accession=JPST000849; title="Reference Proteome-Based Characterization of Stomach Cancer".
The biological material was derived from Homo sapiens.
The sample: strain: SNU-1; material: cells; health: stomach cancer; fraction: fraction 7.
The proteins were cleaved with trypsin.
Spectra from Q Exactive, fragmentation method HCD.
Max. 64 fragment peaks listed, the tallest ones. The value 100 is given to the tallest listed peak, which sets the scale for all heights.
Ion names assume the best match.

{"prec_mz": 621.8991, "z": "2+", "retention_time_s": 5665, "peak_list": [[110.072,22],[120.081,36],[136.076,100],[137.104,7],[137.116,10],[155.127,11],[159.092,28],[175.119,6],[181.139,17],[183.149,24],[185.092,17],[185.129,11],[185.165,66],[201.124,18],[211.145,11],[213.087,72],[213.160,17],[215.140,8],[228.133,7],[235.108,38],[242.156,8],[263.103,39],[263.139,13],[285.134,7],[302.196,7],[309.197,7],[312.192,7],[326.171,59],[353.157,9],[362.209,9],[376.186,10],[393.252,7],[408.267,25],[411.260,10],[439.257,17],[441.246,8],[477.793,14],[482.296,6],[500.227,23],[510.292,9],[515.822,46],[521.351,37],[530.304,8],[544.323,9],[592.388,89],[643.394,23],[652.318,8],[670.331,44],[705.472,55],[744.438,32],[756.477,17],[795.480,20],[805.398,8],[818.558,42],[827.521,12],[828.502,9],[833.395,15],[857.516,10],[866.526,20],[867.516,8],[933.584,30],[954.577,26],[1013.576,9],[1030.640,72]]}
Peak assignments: y1 at 181.139 | y2 at 309.197 | y3 at 408.267 | y4 at 521.351 | y5 at 592.388 | y6 at 705.472 | y7 at 818.558 | y8 at 933.584 | y9 at 1030.640 | y9++ at 515.822 | b2 at 213.160 | a2 at 185.165 | internal-PDL at 326.171 | internal-PDLL at 439.257 | internal-PDLLA at 510.292
Top candidate: LVPDLLAIVQR[Label:13C(6)] (very high, 99%)
Calculated monoisotopic mass: 1241.7803 Da; Backbone bonds with an ion: 9 of 10; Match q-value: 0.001; Source protein: HEAT repeat-containing protein 1 (HEATR1, Q9H583)